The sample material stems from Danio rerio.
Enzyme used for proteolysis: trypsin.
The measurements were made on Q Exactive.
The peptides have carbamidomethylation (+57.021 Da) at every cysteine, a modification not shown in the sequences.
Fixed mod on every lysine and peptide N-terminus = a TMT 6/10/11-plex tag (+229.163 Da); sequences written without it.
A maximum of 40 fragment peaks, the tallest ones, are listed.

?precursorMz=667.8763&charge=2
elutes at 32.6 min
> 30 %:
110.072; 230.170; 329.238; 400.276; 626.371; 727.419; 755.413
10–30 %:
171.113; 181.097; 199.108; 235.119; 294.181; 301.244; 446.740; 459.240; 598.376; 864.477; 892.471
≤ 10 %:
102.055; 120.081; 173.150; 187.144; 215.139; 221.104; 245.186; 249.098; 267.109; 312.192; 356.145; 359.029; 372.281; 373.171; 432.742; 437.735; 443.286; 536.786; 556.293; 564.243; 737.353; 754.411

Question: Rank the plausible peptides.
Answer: VAPEEHPTLL [99%]

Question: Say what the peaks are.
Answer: 755.41 b5 | 110.07 immonium H | 400.28 b2 | 626.37 b4 | 230.17 intact tag | 727.42 a5 | 329.24 b1 | 446.74 b6²⁺ | 892.47 b6 | 181.10 internal-PT-H2O | 864.48 a6 | 171.11 internal-PT-CO | 301.24 a1 | 199.11 internal-PT | 459.24 y8-H2O²⁺ | 235.12 internal-HP | 294.18 internal-PTL-H2O | 598.38 a4 | 372.28 a2 | 102.06 immonium E | 187.14 internal-TL-CO | 356.15 internal-PEE | 245.19 y2 | 312.19 internal-PTL | 267.11 internal-EH | 215.14 internal-TL | 443.29 y4 | 536.79 b8-H2O²⁺ | 249.10 internal-EH-H2O | 437.74 b6-H2O²⁺

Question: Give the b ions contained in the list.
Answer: b1, b2, b4, b5 and b6.